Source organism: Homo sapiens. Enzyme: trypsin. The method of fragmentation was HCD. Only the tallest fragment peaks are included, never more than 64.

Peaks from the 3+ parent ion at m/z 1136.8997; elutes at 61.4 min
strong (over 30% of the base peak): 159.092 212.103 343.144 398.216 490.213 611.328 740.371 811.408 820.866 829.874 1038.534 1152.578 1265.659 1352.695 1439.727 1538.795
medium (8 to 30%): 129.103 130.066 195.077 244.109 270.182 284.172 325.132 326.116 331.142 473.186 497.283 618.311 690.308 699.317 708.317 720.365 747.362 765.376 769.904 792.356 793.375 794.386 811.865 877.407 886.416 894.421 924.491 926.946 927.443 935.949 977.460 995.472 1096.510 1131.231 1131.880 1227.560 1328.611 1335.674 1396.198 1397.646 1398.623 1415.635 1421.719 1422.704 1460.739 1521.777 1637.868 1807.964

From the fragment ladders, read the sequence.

Neutral mass 3407.677 Da (precursor m/z 1136.8997, 3+).

Reading the y ions from the C-terminus, with water plus a proton (19.018) as the start:
y2 284.172: +265.154 = possibly H + K
y3 398.216: +114.044 = N
y4 497.283: +99.067 = V
y5 611.328: +114.045 = N
y6 740.371: +129.043 = E
y7 811.408: +71.037 = A
y8 924.491: +113.083 = L/I
y9 1038.534: +114.043 = N
y10 1152.578: +114.044 = N
y11 1265.659: +113.081 = L/I
y12 1352.695: +87.036 = S
y13 1439.727: +87.032 = S
y14 1538.795: +99.068 = V
y15 1637.868: +99.073 = V
y17 1807.964: +170.096 = possibly A + V, or G + L/I
Remaining mass between the last y ion and MH+: 1600.72 = an unassigned stretch

b series (read from the N-terminus; start 1.007, a proton):
b2 212.103: +211.096 = possibly N + P
b3 343.144: +131.041 = M
b4 490.213: +147.069 = F
b5 618.311: +128.098 = K
b6 765.376: +147.065 = F
b7 894.421: +129.045 = E
b8 995.472: +101.051 = T
b9 1096.510: +101.038 = T
b10 1227.560: +131.050 = M
b11 1328.611: +101.051 = T
b12 1415.635: +87.024 = S

Given the precursor mass, the b ion at 1415.635 and the y ion at 1807.964 break bonds that are 186.09 apart: W

So far the sequence reads [gap 211.096]MFKFETTMTSW[gap 170.096]VVSSLNNLAENVN[gap 265.154], with masses in place of the unread parts. Mass does not tell L from I, so L stands for either.

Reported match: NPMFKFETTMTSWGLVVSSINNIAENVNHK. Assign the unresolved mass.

The gap of 211.096 is NP, calculated 211.096.
The gap of 170.096 is GL, calculated 170.106.
The gap of 265.154 is HK, calculated 265.154.
Whole peptide: calculated 3407.664 Da, measured 3407.677.

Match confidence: very high, 99%
Ions assigned: 284.17 (y2), 398.22 (y3), 497.28 (y4), 611.33 (y5), 740.37 (y6), 811.41 (y7), 924.49 (y8), 1038.53 (y9), 1152.58 (y10), 1265.66 (y11), 1352.70 (y12), 1439.73 (y13), 720.37 (y13++), 1538.80 (y14), 769.90 (y14++), 1637.87 (y15), 1807.96 (y17), 1396.20 (y25++), 212.10 (b2), 343.14 (b3), 490.21 (b4), 618.31 (b5), 765.38 (b6), 894.42 (b7), 995.47 (b8), 1096.51 (b9), 1227.56 (b10), 1328.61 (b11), 1415.64 (b12), 708.32 (b12++), 829.87 (b14++), 886.42 (b15++), 935.95 (b16++), 129.10 (y1-H2O), 794.39 (y7-NH3), 1335.67 (y12-NH3), 1421.72 (y13-H2O), 1422.70 (y13-NH3), 1521.78 (y14-NH3), 195.08 (b2-NH3), 325.13 (b3-H2O), 326.12 (b3-NH3), 473.19 (b4-NH3), 747.36 (b6-H2O), 977.46 (b8-H2O), 1398.62 (b12-NH3), 699.32 (b12-H2O++), 792.36 (b13-H2O++), 820.87 (b14-H2O++), 926.95 (b16-H2O++), 927.44 (b16-NH3++), 1131.23 (prec-NH3+++), 244.11 (internal WG), 270.18 (internal GLV), 331.14 (internal SWG), 159.09 (imm(W))